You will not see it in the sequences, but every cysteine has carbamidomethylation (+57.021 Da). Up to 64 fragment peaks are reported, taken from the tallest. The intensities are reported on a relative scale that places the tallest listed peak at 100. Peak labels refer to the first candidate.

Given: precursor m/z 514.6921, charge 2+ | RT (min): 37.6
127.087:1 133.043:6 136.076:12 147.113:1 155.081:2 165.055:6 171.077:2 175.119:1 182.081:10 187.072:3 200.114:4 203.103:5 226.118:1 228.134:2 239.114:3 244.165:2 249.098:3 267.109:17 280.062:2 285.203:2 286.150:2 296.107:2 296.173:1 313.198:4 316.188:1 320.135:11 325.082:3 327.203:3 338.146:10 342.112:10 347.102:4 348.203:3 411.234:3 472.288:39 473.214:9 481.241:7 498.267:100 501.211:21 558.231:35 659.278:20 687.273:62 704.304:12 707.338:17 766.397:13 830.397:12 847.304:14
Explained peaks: 687.273 [b6], 558.231 [b5], 501.211 [b4], 659.278 [a6], 267.109 [b2], 847.304 [b7], 136.076 [imm Y], 320.135 [b3-H2O], 182.081 [y1], 338.146 [b3], 342.112 [y2], 473.214 [a4], 133.043 [imm C(cam)], 347.102 [internal GEC], 249.098 [b2-H2O], 239.114 [a2], 187.072 [internal GE]
Plausible peptides: {"HEAYGECY": "99%"}
PTMs: only the fixed ones
Precursor mass error: -0.9 ppm
Explained intensity: 49%
Cleavages seen: 6 of 7
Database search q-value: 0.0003
Source protein: Collagen alpha-2(VI) chain (COL6A2, P12110)
Organism: Homo sapiens
Neutral mass: 1027.370 Da
Order not shown by the fragments: H1-E2

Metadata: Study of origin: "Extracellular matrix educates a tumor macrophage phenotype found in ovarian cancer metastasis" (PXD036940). Organism: Homo sapiens. Experimental condition: clinical group: ovarian cancer metastasis; extract: ECM enrichment, urea solubilization, trypsin digest. Peptides were produced with trypsin as the protease. These spectra were measured on Q Exactive.